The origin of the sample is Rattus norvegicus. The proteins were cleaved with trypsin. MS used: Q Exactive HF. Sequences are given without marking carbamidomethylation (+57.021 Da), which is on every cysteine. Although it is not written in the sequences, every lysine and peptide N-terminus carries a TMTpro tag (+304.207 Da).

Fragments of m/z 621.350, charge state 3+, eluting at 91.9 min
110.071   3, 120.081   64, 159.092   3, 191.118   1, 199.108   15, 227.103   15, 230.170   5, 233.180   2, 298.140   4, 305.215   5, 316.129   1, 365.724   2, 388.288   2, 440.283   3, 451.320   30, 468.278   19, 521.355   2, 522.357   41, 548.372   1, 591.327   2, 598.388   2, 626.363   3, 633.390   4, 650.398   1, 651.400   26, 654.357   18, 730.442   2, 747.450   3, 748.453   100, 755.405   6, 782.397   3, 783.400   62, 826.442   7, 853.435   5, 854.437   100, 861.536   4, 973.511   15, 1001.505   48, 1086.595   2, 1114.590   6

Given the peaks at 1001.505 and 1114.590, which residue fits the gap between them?
Observed difference: 113.085. Matching residue: leucine or isoleucine (L/I). Residue mass: 113.084.

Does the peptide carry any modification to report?
No, none to report.

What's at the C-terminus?
The residue is lysine (K).

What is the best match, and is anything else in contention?
YWEAFLPEAK (confidence 99%)

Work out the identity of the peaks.
854.437 [b4], 748.453 [y4], 120.081 [Imm-F], 783.400 [b3], 1001.505 [b5], 522.357 [y2], 451.320 [y1], 651.400 [y3], 468.278 [b1], 654.357 [b2], 973.511 [a5], 199.108 [internal PE-28], 227.103 [internal PE], 826.442 [a4], 755.405 [a3], 1114.590 [b6], 305.215 [tag ion], 633.390 [y3-18], 861.536 [y5], 298.140 [internal PEA], 626.363 [a2], 159.092 [Imm-W], 440.283 [a1], 1086.595 [a6], 365.724 [y4-18^2], 730.442 [y4-18], 316.129 [internal WE]